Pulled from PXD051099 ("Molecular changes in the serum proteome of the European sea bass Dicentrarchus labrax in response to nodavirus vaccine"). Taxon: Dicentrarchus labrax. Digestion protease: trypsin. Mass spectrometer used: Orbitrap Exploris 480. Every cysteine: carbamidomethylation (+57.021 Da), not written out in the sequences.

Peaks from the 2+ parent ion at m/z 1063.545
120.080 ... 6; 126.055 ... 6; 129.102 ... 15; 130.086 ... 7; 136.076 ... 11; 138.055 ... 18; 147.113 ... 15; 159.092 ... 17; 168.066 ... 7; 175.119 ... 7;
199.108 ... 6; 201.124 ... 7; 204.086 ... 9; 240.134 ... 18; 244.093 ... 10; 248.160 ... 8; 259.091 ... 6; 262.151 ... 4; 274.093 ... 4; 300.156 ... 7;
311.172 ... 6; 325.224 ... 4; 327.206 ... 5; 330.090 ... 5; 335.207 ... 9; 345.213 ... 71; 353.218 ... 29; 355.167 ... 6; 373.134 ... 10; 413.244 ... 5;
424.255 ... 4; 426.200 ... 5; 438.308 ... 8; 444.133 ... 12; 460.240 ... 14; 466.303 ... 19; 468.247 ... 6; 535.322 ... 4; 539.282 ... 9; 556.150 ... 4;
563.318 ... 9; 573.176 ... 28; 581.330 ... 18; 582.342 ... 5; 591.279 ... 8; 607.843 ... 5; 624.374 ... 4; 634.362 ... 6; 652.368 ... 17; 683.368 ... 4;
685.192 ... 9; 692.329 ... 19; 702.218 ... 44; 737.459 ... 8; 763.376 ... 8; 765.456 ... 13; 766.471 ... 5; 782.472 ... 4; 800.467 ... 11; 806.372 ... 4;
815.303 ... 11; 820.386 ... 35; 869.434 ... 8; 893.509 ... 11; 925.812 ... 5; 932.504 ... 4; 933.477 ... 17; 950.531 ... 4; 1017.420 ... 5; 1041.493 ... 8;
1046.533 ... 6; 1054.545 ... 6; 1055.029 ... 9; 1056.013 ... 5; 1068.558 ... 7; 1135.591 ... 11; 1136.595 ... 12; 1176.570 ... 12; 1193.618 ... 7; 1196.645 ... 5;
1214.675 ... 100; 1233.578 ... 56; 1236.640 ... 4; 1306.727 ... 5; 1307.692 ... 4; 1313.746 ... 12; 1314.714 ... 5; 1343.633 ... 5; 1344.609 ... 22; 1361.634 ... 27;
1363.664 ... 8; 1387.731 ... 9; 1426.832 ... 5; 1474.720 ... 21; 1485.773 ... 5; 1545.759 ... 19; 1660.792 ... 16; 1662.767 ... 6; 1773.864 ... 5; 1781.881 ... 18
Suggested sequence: (-17.03)-QKILDALQGNEIGATMDPTK
Conf.: 0.99
Other contenders: none found
PTMs: cyclisation to pyroglutamate on the N-terminus
Formula: C91H152N24O32S
Calculated monoisotopic mass: 2125.0725 Da
Matched intensity: 52%
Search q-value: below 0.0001
From protein: Vitellogenin domain-containing protein (apobb.1, A0A8C4GX89)
Organism: Dicentrarchus labrax
Residues the ladder does not order: Q1-K2, N10-E11, G13-A14
Annotated peaks: 129.102 y1-H2O, 130.086 y1-NH3, 147.113 y1, 199.108 PT internal, 240.134 b2, 244.093 NE internal, 248.160 y2, 300.156 LDA internal, 325.224 a3, 327.206 y3-H2O, 335.207 b3-H2O, 345.213 y3, 353.218 b3, 438.308 a4, 460.240 y4, 466.303 b4, 563.318 b5-H2O, 581.330 b5, 591.279 y5, 624.374 a6, 634.362 b6-H2O, 652.368 b6, 692.329 y6, 737.459 a7, 765.456 b7, 820.386 y8, 893.509 b8, 933.477 y9, 950.531 b9, 1054.545 precursor-H2O 2+, 1055.029 precursor-NH3 2+, 1193.618 b11, 1233.578 y12, 1343.633 y13-H2O, 1344.609 y13-NH3, 1361.634 y13, 1474.720 y14, 1545.759 y15, 1660.792 y16, 1773.864 y17, 1781.881 b17